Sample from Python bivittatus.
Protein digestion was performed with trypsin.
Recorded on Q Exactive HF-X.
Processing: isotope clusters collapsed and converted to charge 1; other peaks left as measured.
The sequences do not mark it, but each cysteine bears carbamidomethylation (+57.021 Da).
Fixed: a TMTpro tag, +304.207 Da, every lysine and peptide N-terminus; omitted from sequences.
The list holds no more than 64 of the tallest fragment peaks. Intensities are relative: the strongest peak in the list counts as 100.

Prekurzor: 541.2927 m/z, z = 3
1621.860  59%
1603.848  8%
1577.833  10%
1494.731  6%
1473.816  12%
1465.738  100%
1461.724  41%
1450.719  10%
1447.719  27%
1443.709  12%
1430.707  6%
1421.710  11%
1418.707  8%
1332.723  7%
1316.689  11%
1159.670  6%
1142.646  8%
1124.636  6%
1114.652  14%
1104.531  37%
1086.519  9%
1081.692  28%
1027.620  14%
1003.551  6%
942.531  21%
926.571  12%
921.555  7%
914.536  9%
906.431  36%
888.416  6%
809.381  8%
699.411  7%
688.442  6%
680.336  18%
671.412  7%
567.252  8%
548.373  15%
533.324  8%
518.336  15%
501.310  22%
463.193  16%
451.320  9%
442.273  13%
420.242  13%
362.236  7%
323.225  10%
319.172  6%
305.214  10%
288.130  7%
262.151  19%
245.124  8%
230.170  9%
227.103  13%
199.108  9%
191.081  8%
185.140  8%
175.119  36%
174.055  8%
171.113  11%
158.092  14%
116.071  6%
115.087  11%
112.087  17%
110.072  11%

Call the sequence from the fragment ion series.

At charge 3+, a precursor m/z of 541.2927 gives a neutral mass of 1620.856 Da.

y fragments, read from the C-terminus, starting with one water and one proton (19.018):
y1 175.119: +156.101 = R
y2 262.151: +87.032 = S
y ion 567.252: +305.101 = a gap of unknown composition
y ion 680.336: +113.084 = L/I
y ion 809.381: +129.045 = E
y ion 906.431: +97.050 = P
y ion 1104.531: +198.100 = tentatively P + T, order unknown
From the end of the y ladder to the whole peptide (MH+): 517.33 = tentatively G + R, or N + V, after taking off the terminal +304.21, order unknown

Stepping through the b ions from the N-terminus, beginning from a proton (1.007):
b1 362.236: +361.229 = G with the terminal +304.21
b2 518.336: +156.100 = R
b ion 942.531: +424.195 = a gap of unknown composition
b ion 1142.646: +200.115 = tentatively L/I + S, or T + V, order unknown
Interval from the last b ion to the full peptide (MH+ less H2O): 461.21 = a gap of unknown composition

Between the cleavages of b 1142.646 and y 567.252, by the precursor mass: 87.03 = S
Between the cleavages of b 1142.646 and y 262.151, by the precursor mass: 218.07 = tentatively A + M(+15.99), or M + S, order unknown

Sequence with mass gaps: GR[198.100]PELS[218.07]SR. L = Leu or Ile.

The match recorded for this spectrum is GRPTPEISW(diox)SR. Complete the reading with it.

198.100 = PT (calculated 198.100)
218.07 = W(diox) (calculated 218.069)
Peptide mass: 1620.854 Da (calculated).

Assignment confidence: 0.90
Fragment assignments: 175.119 -> y1; 262.151 -> y2; 567.252 -> y4; 680.336 -> y5; 809.381 -> y6; 906.431 -> y7; 1104.531 -> y9; 362.236 -> b1; 518.336 -> b2; 942.531 -> b6; 1142.646 -> b8; 158.092 -> y1-NH3; 245.124 -> y2-NH3; 463.193 -> y3-NH3; 888.416 -> y7-H2O; 1086.519 -> y9-H2O; 501.310 -> b2-NH3; 699.411 -> b4-NH3; 1124.636 -> b8-H2O; 914.536 -> a6; 1114.652 -> a8; 1621.860 -> p; 112.087 -> R-NH3 immonium; 305.214 -> tag ion